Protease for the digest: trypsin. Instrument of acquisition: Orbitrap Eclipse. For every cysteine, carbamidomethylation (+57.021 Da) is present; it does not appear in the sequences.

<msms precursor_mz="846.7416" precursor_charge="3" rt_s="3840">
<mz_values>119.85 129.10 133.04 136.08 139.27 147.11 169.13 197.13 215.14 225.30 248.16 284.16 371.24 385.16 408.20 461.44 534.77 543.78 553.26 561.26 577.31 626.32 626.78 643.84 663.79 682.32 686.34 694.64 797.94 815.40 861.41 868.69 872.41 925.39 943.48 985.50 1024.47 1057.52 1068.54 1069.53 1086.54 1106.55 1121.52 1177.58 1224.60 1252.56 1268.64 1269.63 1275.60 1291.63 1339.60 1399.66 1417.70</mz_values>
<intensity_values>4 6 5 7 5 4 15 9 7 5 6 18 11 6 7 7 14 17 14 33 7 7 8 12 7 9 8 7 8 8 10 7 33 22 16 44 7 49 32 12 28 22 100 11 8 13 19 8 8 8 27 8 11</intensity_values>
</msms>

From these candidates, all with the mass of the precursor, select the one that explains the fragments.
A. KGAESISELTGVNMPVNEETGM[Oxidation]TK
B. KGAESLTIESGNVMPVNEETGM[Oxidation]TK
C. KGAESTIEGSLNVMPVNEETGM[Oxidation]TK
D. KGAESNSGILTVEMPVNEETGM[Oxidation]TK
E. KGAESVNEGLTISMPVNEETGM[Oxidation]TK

E, which is KGAESVNEGLTISMPVNEETGM[Oxidation]TK. How many b and y ions match? 12 for A, 12 for B, 12 for C, 12 for D and 20 for E.

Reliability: 99%
Peak labels:
  129.10 y_1-H2O+
  147.11 y_1+
  169.13 int PV-CO
  197.13 int PV
  215.14 int LT
  248.16 y_2+
  408.20 b_8++
  534.77 b_11-H2O++
  543.78 b_11++
  553.26 y_5+
  561.26 y_10++
  626.78 y_11++
  643.84 b_13++
  682.32 y_6+
  686.34 b_7+
  815.40 b_8+
  872.41 b_9+
  925.39 y_8+
  985.50 b_10+
  1024.47 y_9+
  1057.52 y_10-CH4SO+
  1068.54 b_11-H2O+
  1069.53 b_11-NH3+
  1086.54 b_11+
  1121.52 y_10+
  1252.56 y_11+
  1268.64 b_13-H2O+
  1269.63 b_13-NH3+
  1275.60 y_12-CH4SO+
  1339.60 y_12+
  1417.70 b_14+
Apparently also in the isolation window: ELCNAYTELNDPVR, charge 2, m/z 847.40; its peaks: y_3+ 371.24, y_8+ 943.48, y_9+ 1106.55, y_10+ 1177.58, y_11+ 1291.63